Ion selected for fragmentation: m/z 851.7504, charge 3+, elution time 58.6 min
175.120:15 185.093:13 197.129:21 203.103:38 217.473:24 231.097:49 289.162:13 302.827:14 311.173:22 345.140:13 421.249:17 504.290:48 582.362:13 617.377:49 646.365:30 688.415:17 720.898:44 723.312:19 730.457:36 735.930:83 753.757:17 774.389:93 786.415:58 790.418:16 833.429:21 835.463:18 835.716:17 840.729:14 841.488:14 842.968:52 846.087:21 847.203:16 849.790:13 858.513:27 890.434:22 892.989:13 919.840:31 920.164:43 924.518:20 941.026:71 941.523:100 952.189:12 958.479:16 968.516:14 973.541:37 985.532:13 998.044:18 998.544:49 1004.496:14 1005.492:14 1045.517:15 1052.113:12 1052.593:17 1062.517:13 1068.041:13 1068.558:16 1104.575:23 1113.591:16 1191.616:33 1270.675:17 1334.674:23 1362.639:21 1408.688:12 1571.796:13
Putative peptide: NDFRLQPSSTSESMDQLLSKNR
Confidence: confident
Calculated mass: 2552.2289 Da
Cleavages seen: 12 of 21
Source protein: Ataxin-2 (Atxn2, O70305)
Protein positions: 771-792
Species: Mus musculus
Observed mass: 2552.229 Da
Stretches of unproven order: N1-Q6, P7-S8, T10-E12, S19-K20
Interpreted peaks:
175.120 15 y1
185.093 13 ?
197.129 21 ?
203.103 38 ?
217.473 24 ?
231.097 49 ?
289.162 13 y2
302.827 14 ?
311.173 22 ?
345.140 13 ?
421.249 17 y7-NH3++
504.290 48 y4
582.362 13 ?
617.377 49 y5
646.365 30 ?
688.415 17 ?
720.898 44 ?
723.312 19 ?
730.457 36 y6
735.930 83 ?
753.757 17 ?
774.389 93 b6
786.415 58 ?
790.418 16 ?
833.429 21 ?
835.463 18 ?
835.716 17 ?
840.729 14 ?
841.488 14 y7-NH3
842.968 52 ?
846.087 21 p-NH3+++
847.203 16 ?
849.790 13 ?
858.513 27 y7
890.434 22 y16++
892.989 13 ?
919.840 31 ?
920.164 43 ?
924.518 20 ?
941.026 71 ?
941.523 100 ?
952.189 12 ?
958.479 16 b8
968.516 14 ?
973.541 37 y8
985.532 13 ?
998.044 18 ?
998.544 49 ?
1004.496 14 ?
1005.492 14 ?
1045.517 15 b9
1052.113 12 ?
1052.593 17 ?
1062.517 13 ?
1068.041 13 ?
1068.558 16 ?
1104.575 23 y9
1113.591 16 ?
1191.616 33 y10
1270.675 17 ?
1334.674 23 ?
1362.639 21 b12
1408.688 12 ?
1571.796 13 ?

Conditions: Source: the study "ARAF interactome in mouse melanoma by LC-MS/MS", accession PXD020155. Organism: Mus musculus. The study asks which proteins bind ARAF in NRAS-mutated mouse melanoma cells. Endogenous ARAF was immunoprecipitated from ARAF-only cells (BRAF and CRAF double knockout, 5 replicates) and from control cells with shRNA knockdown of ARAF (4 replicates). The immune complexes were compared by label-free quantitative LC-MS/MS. Sample conditions: strain: NRAS-mutated mouse melanoma cells; material: cultured melanoma cells; medium: HAM F-12 with 10% fetal bovine serum; extract: anti-ARAF immunoprecipitation, on-bead tryptic digest. Peptides were produced with trypsin as the protease. Spectra were recorded on Q Exactive HF-X using HCD fragmentation.